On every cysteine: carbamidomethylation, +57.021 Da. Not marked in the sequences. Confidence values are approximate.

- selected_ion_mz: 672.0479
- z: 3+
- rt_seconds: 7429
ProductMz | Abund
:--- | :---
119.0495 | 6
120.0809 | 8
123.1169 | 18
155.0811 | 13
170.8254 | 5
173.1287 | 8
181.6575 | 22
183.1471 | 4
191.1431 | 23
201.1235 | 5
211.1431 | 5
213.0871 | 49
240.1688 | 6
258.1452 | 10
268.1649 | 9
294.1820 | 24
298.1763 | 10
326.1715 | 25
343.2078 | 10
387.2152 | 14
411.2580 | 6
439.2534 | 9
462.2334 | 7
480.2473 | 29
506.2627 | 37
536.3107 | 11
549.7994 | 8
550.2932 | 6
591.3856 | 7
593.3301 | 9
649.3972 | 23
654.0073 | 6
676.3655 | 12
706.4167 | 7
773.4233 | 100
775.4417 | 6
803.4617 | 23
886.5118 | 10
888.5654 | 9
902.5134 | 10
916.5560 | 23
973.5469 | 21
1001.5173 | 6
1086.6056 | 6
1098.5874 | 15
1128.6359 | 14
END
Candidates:
  LPDIPIPGLPDIPGLPDFK 0.99
Theoretical neutral mass: 2013.1187 Da
Precursor error: +1.6 ppm
Explained intensity: 73%
Backbone bonds with an ion: 13 of 18
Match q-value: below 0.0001
From protein: ESX-1 secretion-associated protein EspE (espE, P9WJD3)
Observed mass: 2013.122 Da
Assigned peaks:
773.4233	y7
213.0871	int. PD
506.2627	y4
480.2473	int. PGLPD
326.1715	b3
294.1820	y2
649.3972	b6
916.5560	b9
803.4617	b8
1098.5874	y10
1128.6359	b11
387.2152	y7^2
155.0811	int. PG
676.3655	y6
536.3107	b5
298.1763	a3
886.5118	y8
902.5134	y17^2
439.2534	b4
268.1649	int. IPG
593.3301	int. PGLPDI
888.5654	a9
120.0809	Imm-F
549.7994	y10^2
1001.5173	y9
211.1431	b2
183.1471	a2

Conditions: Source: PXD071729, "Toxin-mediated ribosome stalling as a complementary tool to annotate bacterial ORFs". This one is from Mycobacterium tuberculosis H37Rv. Protease used: trypsin. Acquired on Orbitrap Eclipse.